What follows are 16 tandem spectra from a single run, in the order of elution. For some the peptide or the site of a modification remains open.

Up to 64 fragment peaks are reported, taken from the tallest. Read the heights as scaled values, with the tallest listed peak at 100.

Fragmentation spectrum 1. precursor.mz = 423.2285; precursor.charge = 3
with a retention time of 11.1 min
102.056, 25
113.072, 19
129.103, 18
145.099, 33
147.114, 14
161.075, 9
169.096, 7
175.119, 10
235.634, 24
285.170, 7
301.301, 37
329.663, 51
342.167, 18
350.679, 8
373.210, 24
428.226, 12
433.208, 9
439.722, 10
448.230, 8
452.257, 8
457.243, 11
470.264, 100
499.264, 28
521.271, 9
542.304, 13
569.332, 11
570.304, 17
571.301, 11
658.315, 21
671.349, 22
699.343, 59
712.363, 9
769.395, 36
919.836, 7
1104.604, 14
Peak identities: 102.056 immonium E, 129.103 y1-H2O, 147.114 y1, 235.634 y4 2+, 285.170 y5 2+, 373.210 y3, 428.226 b4, 439.722 b9-NH3 2+, 448.230 b9 2+, 452.257 y4-H2O, 470.264 y4, 499.264 b5, 542.304 a6, 569.332 y5, 570.304 b6, 671.349 a7, 699.343 b7
Candidate sequences:
1. RP(ox)GTAAEVPPEK (0.70)

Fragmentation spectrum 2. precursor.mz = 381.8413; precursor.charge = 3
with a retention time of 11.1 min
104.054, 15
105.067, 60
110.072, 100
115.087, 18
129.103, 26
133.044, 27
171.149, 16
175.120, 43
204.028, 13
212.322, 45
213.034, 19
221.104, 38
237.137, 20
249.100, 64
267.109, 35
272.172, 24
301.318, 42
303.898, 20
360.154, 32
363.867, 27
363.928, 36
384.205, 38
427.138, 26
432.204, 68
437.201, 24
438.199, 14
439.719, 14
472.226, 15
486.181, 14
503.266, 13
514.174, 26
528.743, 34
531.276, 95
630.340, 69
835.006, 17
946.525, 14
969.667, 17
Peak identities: 110.072 immonium H, 133.044 immonium C(cam), 175.120 y1, 237.137 int HV, 249.100 int EH-H2O, 267.109 int EH, 272.172 y2, 384.205 y6 2+, 432.204 y3, 439.719 y7-H2O 2+, 486.181 a4, 514.174 b4, 528.743 y8 2+, 531.276 y4, 630.340 y5
Candidate sequences:
1. SC(cam)EHVVC(cam)PR (0.99)

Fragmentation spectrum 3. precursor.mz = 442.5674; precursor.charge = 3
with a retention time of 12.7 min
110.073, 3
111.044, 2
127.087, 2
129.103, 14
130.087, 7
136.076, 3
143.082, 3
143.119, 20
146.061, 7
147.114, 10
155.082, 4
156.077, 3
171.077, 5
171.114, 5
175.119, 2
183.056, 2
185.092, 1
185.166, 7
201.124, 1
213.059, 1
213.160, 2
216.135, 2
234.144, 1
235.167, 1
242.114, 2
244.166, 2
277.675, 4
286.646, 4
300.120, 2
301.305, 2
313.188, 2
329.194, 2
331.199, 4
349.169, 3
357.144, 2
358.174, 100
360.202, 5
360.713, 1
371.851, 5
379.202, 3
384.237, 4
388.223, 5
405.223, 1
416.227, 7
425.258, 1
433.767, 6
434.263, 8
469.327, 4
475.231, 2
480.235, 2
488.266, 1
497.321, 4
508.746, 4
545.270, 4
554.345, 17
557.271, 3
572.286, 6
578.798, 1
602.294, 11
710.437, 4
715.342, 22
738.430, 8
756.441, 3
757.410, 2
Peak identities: 175.119 y1, 185.166 a2, 213.160 b2, 286.646 y5 2+, 360.202 y3, 371.851 y11 3+, 379.202 y7 2+, 475.231 y4, 480.235 y9 2+, 508.746 y10 2+, 557.271 y11 2+, 572.286 y5, 757.410 y7
Candidate sequences:
1. VLPGSN(deam)GKPN(deam)GQR (0.85)

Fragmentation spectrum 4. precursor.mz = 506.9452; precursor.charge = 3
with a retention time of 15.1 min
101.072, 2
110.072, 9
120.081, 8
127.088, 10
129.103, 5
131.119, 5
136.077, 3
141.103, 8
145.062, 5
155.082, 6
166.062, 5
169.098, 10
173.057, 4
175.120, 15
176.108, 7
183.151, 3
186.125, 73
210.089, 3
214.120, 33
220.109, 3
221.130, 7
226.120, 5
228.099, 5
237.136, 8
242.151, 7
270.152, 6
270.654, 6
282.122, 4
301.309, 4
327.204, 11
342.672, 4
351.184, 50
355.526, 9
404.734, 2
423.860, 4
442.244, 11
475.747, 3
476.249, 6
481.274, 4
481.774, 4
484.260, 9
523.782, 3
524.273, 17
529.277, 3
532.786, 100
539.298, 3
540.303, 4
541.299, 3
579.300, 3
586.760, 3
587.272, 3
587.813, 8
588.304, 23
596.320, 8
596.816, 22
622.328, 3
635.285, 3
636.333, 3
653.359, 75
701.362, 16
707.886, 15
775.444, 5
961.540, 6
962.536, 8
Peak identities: 101.072 immonium Q, 141.103 int PA-CO, 169.098 int PA, 175.120 y1, 186.125 a2, 214.120 b2, 226.120 int QP, 242.151 int LQ, 327.204 b3, 475.747 y8-NH3 2+, 484.260 y8 2+, 523.782 y9-H2O 2+, 524.273 y9-NH3 2+, 529.277 y4, 532.786 y9 2+, 587.813 y10-H2O 2+, 588.304 y10-NH3 2+, 596.816 y10 2+, 653.359 y11 2+
Candidate sequences:
1. NVLQPPANRPQER (0.99)

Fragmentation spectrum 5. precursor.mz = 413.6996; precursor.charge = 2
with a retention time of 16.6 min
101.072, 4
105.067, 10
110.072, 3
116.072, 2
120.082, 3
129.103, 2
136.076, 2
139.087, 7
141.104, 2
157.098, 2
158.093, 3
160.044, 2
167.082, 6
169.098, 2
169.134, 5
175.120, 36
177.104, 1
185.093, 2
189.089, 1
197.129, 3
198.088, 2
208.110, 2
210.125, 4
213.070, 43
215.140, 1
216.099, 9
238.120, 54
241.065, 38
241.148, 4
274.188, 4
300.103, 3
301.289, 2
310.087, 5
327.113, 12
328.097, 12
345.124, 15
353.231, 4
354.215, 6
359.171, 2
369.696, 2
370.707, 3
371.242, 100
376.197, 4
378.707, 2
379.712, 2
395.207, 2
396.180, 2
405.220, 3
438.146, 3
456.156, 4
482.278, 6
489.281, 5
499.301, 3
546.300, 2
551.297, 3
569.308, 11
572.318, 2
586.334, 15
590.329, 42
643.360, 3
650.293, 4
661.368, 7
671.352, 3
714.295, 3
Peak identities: 101.072 immonium Q, 157.098 int PS-CO, 158.093 y1-NH3, 167.082 int PS-H2O, 169.134 int PV-CO, 175.120 y1, 185.093 int PS, 197.129 int PV, 198.088 int SQ-H2O, 213.070 a2, 216.099 int SQ, 241.065 b2, 274.188 y2, 300.103 a3, 310.087 b3-H2O, 328.097 b3, 353.231 y3-H2O, 354.215 y3-NH3, 371.242 y3, 438.146 b4-H2O, 456.156 b4, 482.278 y4-NH3, 499.301 y4, 569.308 y5-NH3, 586.334 y5
Candidate sequences:
1. C(pyrocam)PSQPVR (0.75)

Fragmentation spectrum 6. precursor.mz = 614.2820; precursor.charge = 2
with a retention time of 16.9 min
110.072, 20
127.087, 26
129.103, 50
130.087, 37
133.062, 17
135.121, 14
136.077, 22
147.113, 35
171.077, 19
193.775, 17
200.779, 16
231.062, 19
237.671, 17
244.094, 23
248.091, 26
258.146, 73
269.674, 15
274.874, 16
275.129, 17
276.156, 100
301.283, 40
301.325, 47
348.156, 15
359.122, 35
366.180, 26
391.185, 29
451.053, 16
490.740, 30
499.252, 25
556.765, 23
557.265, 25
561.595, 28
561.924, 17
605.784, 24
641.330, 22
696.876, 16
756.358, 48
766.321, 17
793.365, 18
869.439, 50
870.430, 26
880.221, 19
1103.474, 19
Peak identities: 110.072 immonium H, 129.103 y1-H2O, 130.087 y1-NH3, 147.113 y1, 231.062 b2, 244.094 int N(deam)Q, 258.146 y2-H2O, 276.156 y2, 359.122 b3, 366.180 int IDH, 391.185 y3, 490.740 y8-NH3 2+, 499.252 y8 2+, 556.765 y9 2+, 557.265 y9 2+ M+1, 641.330 y5, 756.358 y6, 869.439 y7
Candidate sequences:
1. N(deam)N(deam)QIDHIDEK (0.99)

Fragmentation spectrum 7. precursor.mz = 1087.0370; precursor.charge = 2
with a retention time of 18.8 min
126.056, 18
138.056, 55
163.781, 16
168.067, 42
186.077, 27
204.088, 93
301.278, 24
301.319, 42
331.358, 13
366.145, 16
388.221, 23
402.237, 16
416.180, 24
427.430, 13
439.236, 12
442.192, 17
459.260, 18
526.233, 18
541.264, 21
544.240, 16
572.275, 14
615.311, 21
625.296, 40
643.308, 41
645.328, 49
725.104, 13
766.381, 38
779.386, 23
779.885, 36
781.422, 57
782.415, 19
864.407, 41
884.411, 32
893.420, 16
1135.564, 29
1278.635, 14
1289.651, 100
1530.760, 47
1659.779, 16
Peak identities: 402.237 y4, 416.180 b5, 459.260 y5, 572.275 b7, 615.311 a8, 625.296 b8-H2O, 643.308 b8, 645.328 y15 2+, 781.422 y9, 884.411 b11, 1135.564 y13, 1289.651 y15, 1530.760 y18
Candidate sequences:
1. GETGAVGAP(ox)GAPGPP(ox)GSPGPAGPTGK (0.30)
2. GETGAVGAP(ox)GAP(ox)GPPGSPGPAGPTGK (0.05)

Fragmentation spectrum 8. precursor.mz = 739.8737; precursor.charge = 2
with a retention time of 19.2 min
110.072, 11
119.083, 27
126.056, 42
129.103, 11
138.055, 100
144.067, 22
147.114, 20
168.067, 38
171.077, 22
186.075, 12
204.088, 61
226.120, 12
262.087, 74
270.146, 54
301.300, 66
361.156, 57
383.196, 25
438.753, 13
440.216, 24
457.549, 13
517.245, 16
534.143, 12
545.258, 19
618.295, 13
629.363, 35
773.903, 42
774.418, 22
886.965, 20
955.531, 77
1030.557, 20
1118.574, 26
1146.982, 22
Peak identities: 129.103 y1-H2O, 147.114 y1, 262.087 b2, 361.156 b3, 629.363 y6, 955.531 y9
Candidate sequences:
1. TC(cam)VYPTQPSVAQK (0.90)

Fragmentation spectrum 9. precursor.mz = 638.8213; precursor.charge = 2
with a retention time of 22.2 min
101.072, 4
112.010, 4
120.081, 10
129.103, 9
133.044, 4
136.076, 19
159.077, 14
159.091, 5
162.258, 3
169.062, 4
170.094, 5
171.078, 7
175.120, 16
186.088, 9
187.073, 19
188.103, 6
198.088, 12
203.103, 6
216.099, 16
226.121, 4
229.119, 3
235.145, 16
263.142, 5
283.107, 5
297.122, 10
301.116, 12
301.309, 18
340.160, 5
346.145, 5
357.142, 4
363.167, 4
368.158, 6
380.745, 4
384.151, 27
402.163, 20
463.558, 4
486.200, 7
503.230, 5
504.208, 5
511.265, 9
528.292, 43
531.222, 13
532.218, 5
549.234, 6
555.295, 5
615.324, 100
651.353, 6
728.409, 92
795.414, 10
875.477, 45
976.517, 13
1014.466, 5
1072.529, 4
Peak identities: 101.072 immonium Q, 120.081 immonium F, 159.077 a2, 169.062 b2-H2O, 175.120 y1, 186.088 int AN, 187.073 b2, 188.103 int NT-CO, 198.088 int NT-H2O, 216.099 int NT, 226.121 int PQ, 283.107 b3-H2O, 301.116 b3, 363.167 int NTF, 384.151 b4-H2O, 402.163 b4, 511.265 y4-NH3, 528.292 y4, 531.222 b5-H2O, 549.234 b5, 615.324 y5, 728.409 y6, 875.477 y7, 976.517 y8
Candidate sequences:
1. N(deam)ANTFISPQQR (0.95)

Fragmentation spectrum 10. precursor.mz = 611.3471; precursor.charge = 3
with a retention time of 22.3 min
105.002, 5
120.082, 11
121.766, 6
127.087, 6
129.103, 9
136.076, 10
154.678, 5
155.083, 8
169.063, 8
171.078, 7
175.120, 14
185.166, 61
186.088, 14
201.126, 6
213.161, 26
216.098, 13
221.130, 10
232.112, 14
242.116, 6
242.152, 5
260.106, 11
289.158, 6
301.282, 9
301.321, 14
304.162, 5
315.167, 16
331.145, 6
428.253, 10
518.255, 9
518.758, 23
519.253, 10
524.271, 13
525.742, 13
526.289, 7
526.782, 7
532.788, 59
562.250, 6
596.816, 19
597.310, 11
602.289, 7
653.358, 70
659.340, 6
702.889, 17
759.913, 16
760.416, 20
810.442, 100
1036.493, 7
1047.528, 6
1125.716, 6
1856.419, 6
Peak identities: 175.120 y1, 185.166 a2, 186.088 int AN, 213.161 b2, 216.098 int TN, 242.152 int LQ, 304.162 y2, 315.167 int TNV, 428.253 b4, 524.271 y9-NH3 2+, 532.788 y9 2+, 596.816 y10 2+, 653.358 y11 2+, 702.889 y12 2+, 759.913 y13 2+, 760.416 y13 2+ M+1, 810.442 y14 2+
Candidate sequences:
1. VITNVLQPPANRPQER (0.99)

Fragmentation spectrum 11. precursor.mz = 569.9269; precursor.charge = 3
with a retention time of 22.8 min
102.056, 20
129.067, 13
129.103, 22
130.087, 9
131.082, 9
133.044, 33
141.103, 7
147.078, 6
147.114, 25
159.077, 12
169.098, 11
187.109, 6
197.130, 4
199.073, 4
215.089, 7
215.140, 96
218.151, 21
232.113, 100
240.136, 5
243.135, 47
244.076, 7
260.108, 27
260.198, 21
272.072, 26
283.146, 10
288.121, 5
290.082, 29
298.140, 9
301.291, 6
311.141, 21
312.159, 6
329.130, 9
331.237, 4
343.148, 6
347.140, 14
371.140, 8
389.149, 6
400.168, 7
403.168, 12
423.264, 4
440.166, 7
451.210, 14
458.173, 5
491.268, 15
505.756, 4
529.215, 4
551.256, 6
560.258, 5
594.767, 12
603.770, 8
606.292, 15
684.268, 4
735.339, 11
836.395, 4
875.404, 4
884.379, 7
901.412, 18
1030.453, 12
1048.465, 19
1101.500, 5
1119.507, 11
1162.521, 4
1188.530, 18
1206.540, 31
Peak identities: 102.056 immonium E, 129.103 y1-H2O, 130.087 y1-NH3, 131.082 int SA-CO, 133.044 immonium C(cam), 147.114 y1, 159.077 int SA, 169.098 int VS-H2O, 187.109 int VS, 215.140 a2, 218.151 y2, 232.113 int C(cam)V-CO, 243.135 b2, 260.108 int C(cam)V, 272.072 int EC(cam)-H2O, 288.121 int SAE, 290.082 int EC(cam), 329.130 int C(cam)VS-H2O, 331.237 y3, 347.140 int C(cam)VS, 371.140 int EC(cam)V-H2O, 389.149 int EC(cam)V, 403.168 b3, 451.210 y8-H2O 2+, 491.268 y4, 551.256 y10-H2O 2+, 560.258 y10 2+, 594.767 y11-H2O 2+, 603.770 y11 2+, 606.292 y5, 735.339 y6, 836.395 y7, 901.412 y8-H2O, 1030.453 y9-H2O, 1048.465 y9, 1101.500 y10-H2O, 1119.507 y10, 1188.530 y11-H2O, 1206.540 y11
Candidate sequences:
1. IEC(cam)VSAET(-h2o)TEDC(cam)IAK (0.55)
2. IEC(cam)VSAE(-h2o)TTEDC(cam)IAK (0.20)
3. IEC(cam)VSAETT(-h2o)EDC(cam)IAK (0.10)

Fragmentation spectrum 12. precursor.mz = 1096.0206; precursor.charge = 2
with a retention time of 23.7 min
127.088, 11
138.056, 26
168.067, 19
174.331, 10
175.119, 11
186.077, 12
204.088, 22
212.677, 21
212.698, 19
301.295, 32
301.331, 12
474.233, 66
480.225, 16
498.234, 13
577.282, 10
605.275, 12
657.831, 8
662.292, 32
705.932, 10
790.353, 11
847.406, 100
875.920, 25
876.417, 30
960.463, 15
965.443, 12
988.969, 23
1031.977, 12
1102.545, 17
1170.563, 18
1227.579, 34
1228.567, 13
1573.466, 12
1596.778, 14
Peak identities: 175.119 y1, 474.233 y4, 480.225 b7-H2O, 498.234 b7, 577.282 b8-H2O, 605.275 y5, 662.292 y6, 790.353 y7, 847.406 y17 2+, 875.920 y18 2+, 876.417 y18 2+ M+1, 960.463 y9, 1031.977 y22 2+, 1170.563 y11, 1227.579 y12
Candidate sequences:
1. GASGPAGPP(ox)GAQGPP(ox)GLQGMP(ox)GER (0.35)

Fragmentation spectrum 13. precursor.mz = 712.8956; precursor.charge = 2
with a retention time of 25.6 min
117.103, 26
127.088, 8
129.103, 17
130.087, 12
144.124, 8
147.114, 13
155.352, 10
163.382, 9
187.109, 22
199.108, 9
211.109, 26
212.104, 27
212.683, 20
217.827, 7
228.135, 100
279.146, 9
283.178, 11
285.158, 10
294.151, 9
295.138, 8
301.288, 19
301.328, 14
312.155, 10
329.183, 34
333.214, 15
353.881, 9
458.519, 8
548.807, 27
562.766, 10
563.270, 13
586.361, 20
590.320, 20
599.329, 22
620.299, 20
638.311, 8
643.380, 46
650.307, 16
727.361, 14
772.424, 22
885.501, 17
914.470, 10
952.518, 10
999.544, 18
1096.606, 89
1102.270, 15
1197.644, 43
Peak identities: 129.103 y1-H2O, 130.087 y1-NH3, 147.114 y1, 187.109 int VS, 199.108 int TP, 211.109 b2-NH3, 212.104 int PN, 228.135 b2, 312.155 b3-NH3, 329.183 b3, 333.214 y3, 548.807 y11 2+, 586.361 y6, 590.320 y12-H2O 2+, 599.329 y12 2+, 643.380 y7, 772.424 y8, 885.501 y9, 999.544 y10, 1096.606 y11, 1197.644 y12
Candidate sequences:
1. VQTPNLEGPGVSVK (0.99)

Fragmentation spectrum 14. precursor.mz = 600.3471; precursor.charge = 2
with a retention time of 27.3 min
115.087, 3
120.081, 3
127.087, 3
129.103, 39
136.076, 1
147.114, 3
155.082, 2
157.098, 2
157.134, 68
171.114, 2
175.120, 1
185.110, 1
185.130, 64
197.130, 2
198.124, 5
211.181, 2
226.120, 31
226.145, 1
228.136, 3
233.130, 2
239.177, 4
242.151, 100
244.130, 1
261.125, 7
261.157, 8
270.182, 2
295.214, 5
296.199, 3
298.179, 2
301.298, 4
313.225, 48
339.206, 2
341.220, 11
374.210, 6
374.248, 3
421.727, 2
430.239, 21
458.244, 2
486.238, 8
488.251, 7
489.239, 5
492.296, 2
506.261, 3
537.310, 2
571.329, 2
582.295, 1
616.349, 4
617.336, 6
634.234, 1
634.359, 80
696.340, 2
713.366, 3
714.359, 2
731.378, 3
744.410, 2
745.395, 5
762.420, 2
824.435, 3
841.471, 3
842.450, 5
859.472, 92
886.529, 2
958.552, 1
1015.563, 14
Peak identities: 129.103 y1-H2O, 136.076 immonium Y, 147.114 y1, 157.098 int GV, 157.134 a2, 171.114 int IG, 185.130 b2, 197.130 int VP, 198.124 int PQ-CO, 226.120 int PQ, 228.136 int LN, 233.130 int PY-CO, 242.151 b3, 244.130 y2-NH3, 261.125 int PY, 261.157 y2, 270.182 int IGV, 313.225 a4, 341.220 b4, 374.210 int PYL, 421.727 y7-NH3 2+, 430.239 y7 2+, 486.238 int PQPY, 488.251 int PYLN, 537.310 y4, 617.336 y5-NH3, 634.359 y5, 713.366 int PQPYLN, 745.395 y6-NH3, 762.420 y6, 842.450 y7-NH3, 859.472 y7, 1015.563 y9
Candidate sequences:
1. AIGVPQPYLNK (0.99)

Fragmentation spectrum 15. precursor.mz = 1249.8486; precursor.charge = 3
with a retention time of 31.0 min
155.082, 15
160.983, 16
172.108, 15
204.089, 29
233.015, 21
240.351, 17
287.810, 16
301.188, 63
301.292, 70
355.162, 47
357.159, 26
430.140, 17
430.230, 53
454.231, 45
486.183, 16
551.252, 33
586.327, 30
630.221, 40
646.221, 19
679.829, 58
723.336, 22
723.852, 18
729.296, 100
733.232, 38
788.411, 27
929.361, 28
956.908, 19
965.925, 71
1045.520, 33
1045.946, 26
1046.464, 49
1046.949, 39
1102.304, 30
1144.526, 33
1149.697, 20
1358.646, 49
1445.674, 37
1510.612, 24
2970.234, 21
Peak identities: 155.082 int PG, 301.188 y3, 355.162 int PGAE, 357.159 int C(cam)PV, 430.140 b4, 430.230 y4, 454.231 int PGAEV, 486.183 int PDGSE, 586.327 y6, 630.221 b6, 679.829 y13 2+, 723.336 y14 2+, 729.296 b7, 733.232 int PEGEC(cam)C(cam), 788.411 y8, 965.925 y19 2+, 1045.520 y10, 1045.946 y20 2+, 1358.646 y13, 1445.674 y14
Candidate sequences:
1. N(deam)C(cam)PGAEVPEGEC(cam)C(cam)PVC(cam)PDGSESPTDQETTGVEGPK (0.85)

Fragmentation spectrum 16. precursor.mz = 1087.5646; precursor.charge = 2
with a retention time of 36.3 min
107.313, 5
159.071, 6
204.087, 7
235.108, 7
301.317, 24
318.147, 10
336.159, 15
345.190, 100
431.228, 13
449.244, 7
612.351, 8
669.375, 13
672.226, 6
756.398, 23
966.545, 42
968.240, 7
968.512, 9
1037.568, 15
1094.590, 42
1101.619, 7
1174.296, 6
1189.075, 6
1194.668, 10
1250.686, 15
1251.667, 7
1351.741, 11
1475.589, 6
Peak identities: 235.108 b2, 318.147 b3-H2O, 336.159 b3, 345.190 y3, 431.228 b4-H2O, 449.244 b4, 612.351 y6, 669.375 y7, 756.398 y8, 966.545 y10, 1037.568 y11, 1094.590 y12, 1250.686 y14, 1351.741 y15
Candidate sequences:
1. SFTLASSETGVGAPISGPGIP(ox)GR (0.70)

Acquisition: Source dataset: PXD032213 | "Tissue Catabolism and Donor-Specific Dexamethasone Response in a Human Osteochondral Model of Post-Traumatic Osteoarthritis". The origin of the sample is Homo sapiens. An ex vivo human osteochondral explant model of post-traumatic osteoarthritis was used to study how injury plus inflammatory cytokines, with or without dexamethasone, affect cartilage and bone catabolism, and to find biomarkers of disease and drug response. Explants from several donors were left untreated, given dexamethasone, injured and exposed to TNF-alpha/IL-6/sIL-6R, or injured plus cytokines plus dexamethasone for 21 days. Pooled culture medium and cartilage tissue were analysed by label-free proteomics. Conditions of this sample: material: explant culture medium; clinical group: normal (Collins grade 0-1); treatment: no treatment; time: pooled medium days 3-21; medium: low-glucose phenol red-free DMEM. Protease: trypsin. Acquired on Q Exactive HF-X with HCD.